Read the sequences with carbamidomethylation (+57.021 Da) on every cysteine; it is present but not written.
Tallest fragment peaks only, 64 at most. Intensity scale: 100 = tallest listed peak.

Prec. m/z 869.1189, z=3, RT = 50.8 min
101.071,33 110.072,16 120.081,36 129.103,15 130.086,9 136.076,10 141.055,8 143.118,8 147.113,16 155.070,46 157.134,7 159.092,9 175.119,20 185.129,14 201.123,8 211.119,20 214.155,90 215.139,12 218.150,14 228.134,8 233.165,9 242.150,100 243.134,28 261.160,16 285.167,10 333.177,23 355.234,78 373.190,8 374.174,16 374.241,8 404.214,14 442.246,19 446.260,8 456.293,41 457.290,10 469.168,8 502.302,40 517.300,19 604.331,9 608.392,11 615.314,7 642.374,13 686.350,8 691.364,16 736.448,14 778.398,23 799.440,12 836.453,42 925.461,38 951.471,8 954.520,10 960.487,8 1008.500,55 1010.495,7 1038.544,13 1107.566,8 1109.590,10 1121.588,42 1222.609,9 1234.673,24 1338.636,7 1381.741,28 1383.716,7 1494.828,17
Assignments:
- 101.071: Imm-Q
- 120.081: Imm-F
- 129.103: y_1-H2O
- 130.086: y_1-NH3
- 147.113: y_1
- 201.123: y_2-NH3
- 215.139: a_2
- 218.150: y_2
- 243.134: b_2
- 333.177: y_3
- 355.234: int(IQI)
- 373.190: int(MIQ)
- 374.174: b_3
- 404.214: y_4
- 517.300: y_5
- 604.331: y_6
- 615.314: b_5
- 691.364: y_7
- 778.398: y_8
- 799.440: b_7
- 925.461: y_9
- 1038.544: y_10
- 1109.590: y_11
- 1338.636: y_13
- 1381.741: b_12
Shortlist:
  LEMIQIALVQQNDALFSSSIADAK [very strong, 99%]
Modifications: none
Intensity explained: 38%
Bonds covered: 17 of 23
Observed mass: 2604.335 Da

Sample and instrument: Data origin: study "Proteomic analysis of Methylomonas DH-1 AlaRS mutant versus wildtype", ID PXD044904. Taxon: Methylomonas sp. Recorded for this sample: strain: DH-1; material: cells; medium: nitrate mineral salts medium with 20% methane. Digestion of the proteins employed trypsin. The mass spectrometer used was Q Exactive Plus, with HCD as the fragmentation method.